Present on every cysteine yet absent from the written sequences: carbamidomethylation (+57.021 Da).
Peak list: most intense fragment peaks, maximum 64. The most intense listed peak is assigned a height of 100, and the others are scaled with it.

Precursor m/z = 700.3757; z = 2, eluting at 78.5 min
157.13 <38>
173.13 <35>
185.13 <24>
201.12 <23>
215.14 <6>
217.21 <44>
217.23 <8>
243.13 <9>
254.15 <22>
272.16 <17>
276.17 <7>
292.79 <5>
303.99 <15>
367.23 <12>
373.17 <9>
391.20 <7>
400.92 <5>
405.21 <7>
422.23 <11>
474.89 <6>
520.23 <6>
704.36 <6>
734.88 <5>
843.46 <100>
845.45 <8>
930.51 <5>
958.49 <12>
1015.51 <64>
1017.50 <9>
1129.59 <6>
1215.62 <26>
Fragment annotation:
843.46: y7
1015.51: y9
157.13: a2
173.13: int(IS-CO)
1215.62: y11
185.13: b2
201.12: int(IS)
254.15: b3-H2O
272.16: b3
958.49: y8
367.23: b4-H2O
422.23: y7^2
373.17: int(SIGD)
276.17: y2
405.21: y3
520.23: y4
Putative peptide: AISIGDPLLDETR [very strong]
Modified residues: none
Calculated monoisotopic mass: 1398.7355 Da
Backbone bonds with an ion: 8 of 12
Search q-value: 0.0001
Protein: 4-trimethylaminobutyraldehyde dehydrogenase B (aldh9a1b, Q802W2)
Location: 338-350
Observed mass: 1398.737 Da

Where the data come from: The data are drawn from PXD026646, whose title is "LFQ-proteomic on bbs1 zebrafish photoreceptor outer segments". Source species: Danio rerio. Sample details: material: photoreceptor outer segments (retina); genotype: bbs1 knockout; time: adult, 5 months; extract: sucrose gradient enriched outer segments. Proteolytic enzyme: trypsin. Fragmentation by HCD; spectra measured on Q Exactive HF.